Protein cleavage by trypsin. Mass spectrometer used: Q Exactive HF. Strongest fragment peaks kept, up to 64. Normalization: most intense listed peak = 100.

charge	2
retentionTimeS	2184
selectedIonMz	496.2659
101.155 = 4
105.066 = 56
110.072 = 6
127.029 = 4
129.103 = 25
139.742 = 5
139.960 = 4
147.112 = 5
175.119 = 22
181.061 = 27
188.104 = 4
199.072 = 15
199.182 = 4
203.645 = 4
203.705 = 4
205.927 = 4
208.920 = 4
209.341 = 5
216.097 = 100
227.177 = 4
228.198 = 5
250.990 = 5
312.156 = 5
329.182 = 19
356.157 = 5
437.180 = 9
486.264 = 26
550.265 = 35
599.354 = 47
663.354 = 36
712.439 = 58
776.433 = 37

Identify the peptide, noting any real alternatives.
SQLLIM[+15.9949]DR (firm, 99%)

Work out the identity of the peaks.
  175.119 y1
  188.104 a2
  199.072 b2-NH3
  199.182 internal LL-CO
  216.097 b2
  227.177 internal LL
  312.156 b3-NH3
  329.182 b3
  437.180 y3
  486.264 y4-CH4SO
  550.265 y4
  599.354 y5-CH4SO
  663.354 y5
  712.439 y6-CH4SO
  776.433 y6

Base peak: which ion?
m/z 216.097 corresponds to b2, i.e. the first 2 residues (SQ), charge 1+.

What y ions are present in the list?
y1, y3, y4, y5 and y6.